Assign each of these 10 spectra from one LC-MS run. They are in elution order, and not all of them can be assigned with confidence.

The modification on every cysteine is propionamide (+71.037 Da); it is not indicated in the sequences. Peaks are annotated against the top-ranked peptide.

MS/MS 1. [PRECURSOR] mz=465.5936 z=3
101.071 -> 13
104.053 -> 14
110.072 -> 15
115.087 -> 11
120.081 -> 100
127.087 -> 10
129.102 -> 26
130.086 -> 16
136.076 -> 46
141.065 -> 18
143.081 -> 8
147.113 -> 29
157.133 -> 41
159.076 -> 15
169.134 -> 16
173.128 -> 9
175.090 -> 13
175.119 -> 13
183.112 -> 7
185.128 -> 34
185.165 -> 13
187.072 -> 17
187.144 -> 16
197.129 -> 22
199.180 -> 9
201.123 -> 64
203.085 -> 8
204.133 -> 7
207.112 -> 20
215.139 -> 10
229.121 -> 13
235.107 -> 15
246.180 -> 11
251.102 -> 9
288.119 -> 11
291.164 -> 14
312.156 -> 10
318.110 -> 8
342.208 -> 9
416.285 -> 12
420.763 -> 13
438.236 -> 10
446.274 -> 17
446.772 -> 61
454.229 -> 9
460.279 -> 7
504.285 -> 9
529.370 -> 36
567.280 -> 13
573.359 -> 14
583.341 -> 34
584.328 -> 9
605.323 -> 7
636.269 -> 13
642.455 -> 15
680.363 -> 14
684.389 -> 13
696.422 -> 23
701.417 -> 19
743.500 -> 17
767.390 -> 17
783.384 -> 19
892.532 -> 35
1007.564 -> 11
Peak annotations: 175.119: y1+, 446.274: y4+, 696.422: y6+, 892.532: y8+, 446.772: y8++, 1007.564: y9+, 504.285: y9++, 605.323: y11++, 185.128: b2+, 157.133: a2+, 312.156: internal-DPV, 318.110: internal-AMD, 104.053: Imm-M, 110.072: Imm-H
Match: IAAMDPVIHSALR via the M+1 peak
Estimated probability: 99%
Next best: none

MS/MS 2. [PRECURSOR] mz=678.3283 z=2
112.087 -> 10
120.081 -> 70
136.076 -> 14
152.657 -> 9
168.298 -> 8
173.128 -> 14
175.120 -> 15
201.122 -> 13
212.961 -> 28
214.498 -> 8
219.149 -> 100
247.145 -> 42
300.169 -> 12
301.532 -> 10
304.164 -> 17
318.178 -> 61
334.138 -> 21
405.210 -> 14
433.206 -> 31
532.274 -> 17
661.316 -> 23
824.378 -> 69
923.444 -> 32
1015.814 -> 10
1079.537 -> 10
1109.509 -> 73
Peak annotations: 175.120: y1+, 318.178: y2+, 661.316: y5+, 1109.509: y9+, 247.145: b2+, 304.164: b3+, 433.206: b4+, 532.274: b5+, 824.378: b7+, 923.444: b8+, 300.169: y2-H2O+, 219.149: a2+, 405.210: a4+, 334.138: internal-FGE, 112.087: Imm-R-NH3, 120.081: Imm-F, 136.076: Imm-Y
Match: VFGEVYEVDE[+14.0157]R
Estimated probability: 90%
Next best: none

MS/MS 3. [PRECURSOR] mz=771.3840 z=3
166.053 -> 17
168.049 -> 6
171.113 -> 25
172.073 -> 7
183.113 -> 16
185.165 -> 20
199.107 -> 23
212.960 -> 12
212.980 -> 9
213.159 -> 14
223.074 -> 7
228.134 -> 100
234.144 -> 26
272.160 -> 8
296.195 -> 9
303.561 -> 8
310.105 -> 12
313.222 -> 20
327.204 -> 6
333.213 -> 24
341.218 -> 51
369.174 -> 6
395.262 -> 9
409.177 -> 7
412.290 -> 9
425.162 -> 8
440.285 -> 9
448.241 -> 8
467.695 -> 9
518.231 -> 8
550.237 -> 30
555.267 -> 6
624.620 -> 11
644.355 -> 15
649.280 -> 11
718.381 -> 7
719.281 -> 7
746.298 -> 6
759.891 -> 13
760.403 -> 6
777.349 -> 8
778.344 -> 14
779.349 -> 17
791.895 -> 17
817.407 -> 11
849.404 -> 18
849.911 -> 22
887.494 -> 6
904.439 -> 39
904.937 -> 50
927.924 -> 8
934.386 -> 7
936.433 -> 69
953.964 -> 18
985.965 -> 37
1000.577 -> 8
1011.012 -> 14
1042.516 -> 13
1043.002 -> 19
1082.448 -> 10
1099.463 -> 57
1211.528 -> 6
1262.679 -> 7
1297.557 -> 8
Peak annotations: 234.144: y2+, 333.213: y3+, 448.241: y4+, 644.355: y6+, 887.494: y8+, 1000.577: y9+, 718.381: y13++, 791.895: y14++, 849.404: y15++, 936.433: y16++, 985.965: y17++, 1042.516: y18++, 228.134: b3+, 341.218: b4+, 440.285: b5+, 817.407: y15-CH4SO++, 904.439: y16-CH4SO++, 927.924: y16-NH3++, 953.964: y17-CH4SO++, 313.222: a4+, 412.290: a5+, 849.911: y15++ M+1, 904.937: y16-CH4SO++ M+1
Match: GAVLVCDM[+15.9949]SSNFLSRPVDVSK via the M+1 peak
Estimated probability: 99%
Next best: none

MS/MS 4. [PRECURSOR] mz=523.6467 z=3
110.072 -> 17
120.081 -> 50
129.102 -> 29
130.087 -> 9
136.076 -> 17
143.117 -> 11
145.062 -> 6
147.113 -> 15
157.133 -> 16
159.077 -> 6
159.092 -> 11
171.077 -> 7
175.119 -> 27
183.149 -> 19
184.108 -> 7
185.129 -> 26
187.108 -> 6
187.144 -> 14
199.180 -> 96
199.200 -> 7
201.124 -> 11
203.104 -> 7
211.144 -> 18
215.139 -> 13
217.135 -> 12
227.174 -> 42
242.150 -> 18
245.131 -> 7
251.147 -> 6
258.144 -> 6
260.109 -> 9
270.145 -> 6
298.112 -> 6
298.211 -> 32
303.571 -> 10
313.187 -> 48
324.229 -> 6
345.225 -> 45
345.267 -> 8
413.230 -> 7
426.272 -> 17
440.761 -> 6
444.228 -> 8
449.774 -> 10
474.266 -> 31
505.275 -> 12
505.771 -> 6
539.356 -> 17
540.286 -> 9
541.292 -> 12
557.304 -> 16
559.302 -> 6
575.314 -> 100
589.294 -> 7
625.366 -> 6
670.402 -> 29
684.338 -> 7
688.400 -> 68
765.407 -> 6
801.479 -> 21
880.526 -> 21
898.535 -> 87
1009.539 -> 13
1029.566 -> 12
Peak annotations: 175.119: y1+, 345.225: y3+, 474.266: y4+, 575.314: y5+, 688.400: y6+, 801.479: y7+, 898.535: y8+, 449.774: y8++, 1029.566: y9+, 227.174: b2+, 298.211: b3+, 539.356: b5+, 670.402: b6+, 880.526: b8+, 557.304: y5-H2O+, 440.761: y8-H2O++, 199.180: a2+, 157.133: internal-IA-CO, 183.149: internal-PL-CO, 185.129: internal-IA, 187.144: internal-LT-CO, 211.144: internal-PL, 215.139: internal-LT, 242.150: internal-LQ, 313.187: internal-ALQ, 324.229: internal-PLL, 426.272: internal-IALQ, 444.228: internal-ALQM
Match: LIALQMPLLTEGIR via the M+1 peak
Estimated probability: 99%
Next best: none

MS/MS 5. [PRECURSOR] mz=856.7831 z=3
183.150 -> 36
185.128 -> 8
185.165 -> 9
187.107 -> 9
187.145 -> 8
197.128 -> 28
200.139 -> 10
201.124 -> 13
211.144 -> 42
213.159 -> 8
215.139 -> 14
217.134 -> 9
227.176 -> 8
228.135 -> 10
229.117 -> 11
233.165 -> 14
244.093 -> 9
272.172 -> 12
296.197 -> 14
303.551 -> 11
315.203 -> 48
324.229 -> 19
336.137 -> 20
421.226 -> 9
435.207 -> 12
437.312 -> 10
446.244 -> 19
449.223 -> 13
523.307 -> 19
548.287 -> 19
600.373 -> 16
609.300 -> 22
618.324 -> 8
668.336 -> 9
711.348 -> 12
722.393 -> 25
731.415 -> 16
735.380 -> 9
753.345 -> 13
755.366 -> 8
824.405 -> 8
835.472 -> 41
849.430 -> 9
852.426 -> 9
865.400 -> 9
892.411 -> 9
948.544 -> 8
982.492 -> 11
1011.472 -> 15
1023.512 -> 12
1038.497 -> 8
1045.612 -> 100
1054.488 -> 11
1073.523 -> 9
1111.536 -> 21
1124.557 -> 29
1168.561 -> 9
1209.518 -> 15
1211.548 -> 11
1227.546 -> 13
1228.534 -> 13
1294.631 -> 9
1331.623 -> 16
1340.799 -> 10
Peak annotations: 315.203: y3+, 446.244: y4+, 609.300: y5+, 722.393: y6+, 835.472: y7+, 948.544: y8+, 1045.612: y9+, 523.307: y9++, 1340.799: y12+, 336.137: b3+, 449.223: b4+, 548.287: b5+, 711.348: b6+, 1011.472: b9+, 1227.546: b11+, 200.139: y2-H2O+, 201.124: y2-NH3+, 865.400: b8-NH3+, 1209.518: b11-H2O+, 421.226: a4+, 183.150: internal-PL-CO, 185.165: internal-IV-CO, 197.128: internal-PV, 211.144: internal-PL, 213.159: internal-IV, 227.176: internal-LL, 244.093: internal-NE, 296.197: internal-PVV, 324.229: internal-PLL, 437.312: internal-PLLL, 600.373: internal-PLLLY, 731.415: internal-PLLLYM
Match: MGFIVYGNEESPVVPLLLYMPAK via the M+1 peak
Estimated probability: 99%
Next best: none

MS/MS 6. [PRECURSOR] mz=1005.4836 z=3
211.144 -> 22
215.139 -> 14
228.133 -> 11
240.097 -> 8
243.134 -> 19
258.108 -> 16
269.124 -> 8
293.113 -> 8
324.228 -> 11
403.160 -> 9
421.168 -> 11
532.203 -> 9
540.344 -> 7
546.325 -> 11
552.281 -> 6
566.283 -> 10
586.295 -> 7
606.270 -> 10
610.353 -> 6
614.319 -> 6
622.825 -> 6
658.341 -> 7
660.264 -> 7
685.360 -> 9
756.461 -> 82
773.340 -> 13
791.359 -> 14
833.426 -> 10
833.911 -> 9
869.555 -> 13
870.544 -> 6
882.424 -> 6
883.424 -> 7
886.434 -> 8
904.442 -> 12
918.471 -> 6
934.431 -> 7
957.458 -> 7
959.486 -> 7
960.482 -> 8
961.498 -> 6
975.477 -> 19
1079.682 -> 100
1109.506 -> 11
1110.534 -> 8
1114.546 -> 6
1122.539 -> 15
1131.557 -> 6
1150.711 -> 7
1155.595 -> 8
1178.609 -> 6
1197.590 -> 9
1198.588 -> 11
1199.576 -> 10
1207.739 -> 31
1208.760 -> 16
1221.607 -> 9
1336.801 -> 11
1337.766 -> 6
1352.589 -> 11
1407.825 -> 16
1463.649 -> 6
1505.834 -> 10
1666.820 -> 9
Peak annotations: 606.270: y5+, 1109.506: y9+, 1352.589: y11+, 1131.557: b9+, 566.283: b9++, 622.825: b10++, 658.341: b11++, 240.097: b2-NH3+
Match: QQLHFISNYLAAFQNEFENLSNEEK via the M+1 peak
Estimated probability: 85%
Next best: anything else, probability 15%

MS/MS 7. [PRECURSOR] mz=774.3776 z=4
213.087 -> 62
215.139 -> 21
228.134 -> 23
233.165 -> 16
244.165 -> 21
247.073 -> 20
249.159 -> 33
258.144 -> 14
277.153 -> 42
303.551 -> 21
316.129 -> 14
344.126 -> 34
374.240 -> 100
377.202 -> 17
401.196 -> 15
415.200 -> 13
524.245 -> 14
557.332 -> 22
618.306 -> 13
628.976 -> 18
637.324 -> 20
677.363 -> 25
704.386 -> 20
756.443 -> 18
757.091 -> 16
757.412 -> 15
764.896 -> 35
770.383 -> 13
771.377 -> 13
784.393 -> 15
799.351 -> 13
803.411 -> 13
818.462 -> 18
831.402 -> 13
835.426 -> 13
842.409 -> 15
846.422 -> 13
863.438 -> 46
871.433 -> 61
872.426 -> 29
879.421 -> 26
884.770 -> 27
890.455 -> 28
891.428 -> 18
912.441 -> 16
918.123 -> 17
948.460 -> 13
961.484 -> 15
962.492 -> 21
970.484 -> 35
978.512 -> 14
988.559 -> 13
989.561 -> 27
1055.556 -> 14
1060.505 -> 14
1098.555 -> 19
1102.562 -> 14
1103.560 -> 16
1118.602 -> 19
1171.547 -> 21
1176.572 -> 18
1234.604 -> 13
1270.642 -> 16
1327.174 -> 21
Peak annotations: 524.245: y4+, 637.324: y5+, 784.393: y6+, 871.433: y7+, 970.484: y8+, 1098.555: y9+, 618.306: y10++, 831.402: y14++, 1102.562: y18++, 884.770: y21+++, 961.484: y23+++, 213.087: b2+, 344.126: b3+, 316.129: a3+
Match: PDMVWDFWSLRPESLHQVSFLFSDR
Estimated probability: 99%
Next best: none

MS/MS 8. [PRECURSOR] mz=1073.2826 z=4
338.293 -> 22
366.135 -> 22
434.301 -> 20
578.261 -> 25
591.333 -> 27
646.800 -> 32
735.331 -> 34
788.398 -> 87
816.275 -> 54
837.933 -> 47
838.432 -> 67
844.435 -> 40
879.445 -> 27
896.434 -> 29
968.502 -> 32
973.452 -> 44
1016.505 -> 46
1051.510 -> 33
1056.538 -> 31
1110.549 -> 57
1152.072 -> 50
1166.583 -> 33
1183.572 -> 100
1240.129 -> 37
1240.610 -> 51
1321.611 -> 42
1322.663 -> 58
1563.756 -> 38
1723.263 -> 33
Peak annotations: 735.331: y6+, 973.452: y8+, 1322.663: y11+, 788.398: y14++, 837.933: y15++, 1110.549: y20++, 1240.610: y22++, 1563.756: y27++, 838.432: y15++ M+1
Match: FEITSTGDQALEILQYLFSN[+0.9840]DLDVPVGHIVHTGM[+15.9949]LNER via the M+1 peak
Estimated probability: 25%
Next best: FEITSTGDQALEILQYLFSNDLDVPVGHIVHTGM[+15.9949]LNER via the M+2 peak, probability 20%; FEITSTGDQALEILQ[+0.9840]YLFSNDLDVPVGHIVHTGM[+15.9949]LNER via the M+1 peak, probability 10%; anything else, probability 45%
Deamidation and a 13C precursor both add about 1 Da.

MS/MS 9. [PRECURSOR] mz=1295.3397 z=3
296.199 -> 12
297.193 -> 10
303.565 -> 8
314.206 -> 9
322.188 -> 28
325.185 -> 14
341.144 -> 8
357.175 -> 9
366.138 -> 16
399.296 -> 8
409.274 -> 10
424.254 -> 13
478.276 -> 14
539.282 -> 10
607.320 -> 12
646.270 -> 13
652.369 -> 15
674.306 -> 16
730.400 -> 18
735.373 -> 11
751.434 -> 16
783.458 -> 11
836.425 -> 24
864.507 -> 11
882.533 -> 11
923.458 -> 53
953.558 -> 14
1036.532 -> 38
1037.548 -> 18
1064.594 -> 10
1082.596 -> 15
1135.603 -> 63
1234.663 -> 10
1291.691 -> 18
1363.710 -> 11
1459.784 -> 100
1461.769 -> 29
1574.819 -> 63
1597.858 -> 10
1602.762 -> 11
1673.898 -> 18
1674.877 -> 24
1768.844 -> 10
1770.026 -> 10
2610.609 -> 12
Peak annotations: 322.188: y2+, 478.276: y4+, 607.320: y5+, 735.373: y6+, 836.425: y7+, 923.458: y8+, 1036.532: y9+, 1135.603: y10+, 1234.663: y11+, 1291.691: y12+, 1459.784: y14+, 730.400: y14++, 1574.819: y15+, 1673.898: y16+, 314.206: b3+, 783.458: b7+, 882.533: b8+, 953.558: b9+, 1082.596: b10+, 296.199: b3-H2O+, 409.274: b4-H2O+, 864.507: b8-H2O+, 1064.594: b10-H2O+, 1768.844: b16-NH3+, 325.185: internal-PAGV, 341.144: internal-DPAG, 357.175: internal-LDQ, 424.254: internal-PAGVV
Match: LSILLDQVAEMQDELSYFLVDPAGVVLSTQEGVFR via the M+2 peak
Estimated probability: 98%
Next best: none

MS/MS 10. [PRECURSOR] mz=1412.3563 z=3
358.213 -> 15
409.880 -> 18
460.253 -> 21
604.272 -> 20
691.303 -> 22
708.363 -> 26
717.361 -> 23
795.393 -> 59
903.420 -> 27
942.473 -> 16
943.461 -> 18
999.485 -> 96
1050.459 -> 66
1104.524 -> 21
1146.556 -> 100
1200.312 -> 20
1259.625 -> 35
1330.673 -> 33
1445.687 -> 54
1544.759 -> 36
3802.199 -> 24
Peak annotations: 460.253: y4+, 708.363: y6+, 795.393: y7+, 942.473: y8+, 999.485: y9+, 1146.556: y10+, 1259.625: y11+, 1330.673: y12+, 1445.687: y13+, 1544.759: y14+, 604.272: b5+, 717.361: b6+, 903.420: b8+, 1050.459: b9+, 358.213: internal-IPF
Match: MDIPFLGEM[+15.9949]PPEPMLIDELYELVVDAIFGFSFTGEVR via the M+2 peak
Estimated probability: 85%
Next best: anything else, probability 15%

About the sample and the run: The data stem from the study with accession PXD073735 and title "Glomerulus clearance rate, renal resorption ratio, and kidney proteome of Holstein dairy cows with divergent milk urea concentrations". Sample organism: Bos taurus. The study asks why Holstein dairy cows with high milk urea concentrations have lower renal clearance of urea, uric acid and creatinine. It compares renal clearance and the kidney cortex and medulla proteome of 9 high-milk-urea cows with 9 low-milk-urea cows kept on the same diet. Sample conditions: strain: German Holstein; material: kidney cortex and medulla; medium: total mixed ration, 15% crude protein. The digesting enzyme was trypsin. MS/MS acquired on Q Exactive HF.